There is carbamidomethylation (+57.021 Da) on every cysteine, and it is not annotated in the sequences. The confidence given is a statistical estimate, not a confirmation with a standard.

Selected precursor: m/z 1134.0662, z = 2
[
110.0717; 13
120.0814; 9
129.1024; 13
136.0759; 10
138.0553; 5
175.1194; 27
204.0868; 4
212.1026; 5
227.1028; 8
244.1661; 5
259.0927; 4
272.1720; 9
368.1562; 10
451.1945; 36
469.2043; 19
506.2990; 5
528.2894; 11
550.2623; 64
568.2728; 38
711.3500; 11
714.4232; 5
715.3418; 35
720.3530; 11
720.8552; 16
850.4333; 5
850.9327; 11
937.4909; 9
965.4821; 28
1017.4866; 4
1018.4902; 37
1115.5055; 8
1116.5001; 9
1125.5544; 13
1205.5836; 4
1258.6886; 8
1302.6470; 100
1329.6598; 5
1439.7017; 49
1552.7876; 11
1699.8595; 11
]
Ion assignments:
y1	175.1194
y2	272.1720
y4	528.2894
y10	1205.5836
y11	1302.6470
y12	1439.7017
y12^2	720.3530
y13	1552.7876
y14	1699.8595
y14^2	850.4333
b3	368.1562
b4	469.2043
b5	568.2728
b6	715.3418
b8	965.4821
y12-18^2	711.3500
b4-18	451.1945
b5-18	550.2623
a2	212.1026
a8	937.4909
parent-17^2	1125.5544
Imm-H	110.0717
Imm-F	120.0814
y12^2 iso1	720.8552
Shortlist:
1. (pyro)-QQQTVFIHPNSSLFEQQPR, almost certain
Formula: C101H151N29O31; Precursor mass error: +2.1 ppm; From protein: Pre-mRNA-splicing factor ATP-dependent RNA helicase DHX16 (DHX16, O60231); Taxon: Homo sapiens; Observed mass: 2266.118 Da; Stretches of unproven order: Q1-Q3, N10-E15

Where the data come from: Origin (species): Homo sapiens. Conditions of this sample: material: bladder tissue; method: LC-MS/MS, Q Exactive HF. enzyme=trypsin. The fragmentation method was HCD.